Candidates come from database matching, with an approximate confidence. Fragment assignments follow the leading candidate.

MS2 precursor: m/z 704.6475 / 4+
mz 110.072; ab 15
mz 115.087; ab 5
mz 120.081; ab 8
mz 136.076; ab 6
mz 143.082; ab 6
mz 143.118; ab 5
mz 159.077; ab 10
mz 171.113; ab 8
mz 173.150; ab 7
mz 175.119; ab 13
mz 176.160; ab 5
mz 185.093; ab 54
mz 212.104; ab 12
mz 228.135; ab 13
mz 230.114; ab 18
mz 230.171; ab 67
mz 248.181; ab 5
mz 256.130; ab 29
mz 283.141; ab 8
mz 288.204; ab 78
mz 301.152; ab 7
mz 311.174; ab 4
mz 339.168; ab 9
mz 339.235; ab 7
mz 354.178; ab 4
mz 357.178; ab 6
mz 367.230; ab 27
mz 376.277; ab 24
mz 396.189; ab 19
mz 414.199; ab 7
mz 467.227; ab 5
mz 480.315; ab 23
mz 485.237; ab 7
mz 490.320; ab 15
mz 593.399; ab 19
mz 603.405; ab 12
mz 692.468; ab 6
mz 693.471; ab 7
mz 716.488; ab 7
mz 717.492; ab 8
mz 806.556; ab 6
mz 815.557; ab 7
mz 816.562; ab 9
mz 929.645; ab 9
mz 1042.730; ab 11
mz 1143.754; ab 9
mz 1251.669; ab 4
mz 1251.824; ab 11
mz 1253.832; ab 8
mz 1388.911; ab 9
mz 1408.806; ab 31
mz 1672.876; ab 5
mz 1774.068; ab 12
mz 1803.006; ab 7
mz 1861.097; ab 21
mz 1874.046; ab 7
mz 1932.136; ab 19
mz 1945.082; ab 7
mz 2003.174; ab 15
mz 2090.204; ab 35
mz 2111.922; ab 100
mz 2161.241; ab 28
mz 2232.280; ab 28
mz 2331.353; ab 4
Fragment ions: 175.119: y1 +R, 288.204: y2 +L, 1388.911: y8, 1774.068: y12, 1861.097: y13 +S, 1932.136: y14 +A, 2003.174: y15 +A, 2090.204: y16 +S, 2161.241: y17 +A, 2232.280: y18 +A, 2331.353: y19 +V, 185.093: b2 +(ac)-AA, 256.130: b3 +A, 357.178: b4 +T, 414.199: b5 +G, 485.237: b6 +A, 339.168: b4-H2O, 396.189: b5-H2O, 467.227: b6-H2O, 228.135: a3, 115.087: int(AA-CO), 143.082: int(AA), 143.118: int(AV-CO), 159.077: int(TG), 171.113: int(AV), 212.104: int(ATG-H2O), 230.114: int(ATG), 301.152: int(AATG), 230.171: intact tag
Suggested sequence: (ac)-AAATGAVAASAASGQAEGK(tmt)K(tmt)ITDLR (confidence 0.99)
Precursor mass error: +0.1 ppm
Cleavages seen: 15 of 24
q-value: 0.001
From protein: SAFB-like transcription modulator (SLTM, Q9NWH9)
Protein positions: 2-26
Protein's organism: Homo sapiens
Observed mass: 2814.561 Da
Order not fixed by the main ion series: A1-A2, G14-E17, G18-D23

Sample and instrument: The sample material stems from Homo sapiens. Sample details: strain: iPSC line with NKX2-1 GFP and SFTPC tdTomato reporters; material: iPSC-derived alveolar epithelial type 2 cells; genotype: doxycycline-inducible KRAS G12D in AAVS1; extract: whole proteome; tmt mix: doxycycline vs vehicle. The sample was digested using trypsin. The mass spectrometer used for acquisition was Q Exactive HF-X. These are deconvoluted peaks, so an ion of higher charge, the precursor included, can appear at its 1+ m/z.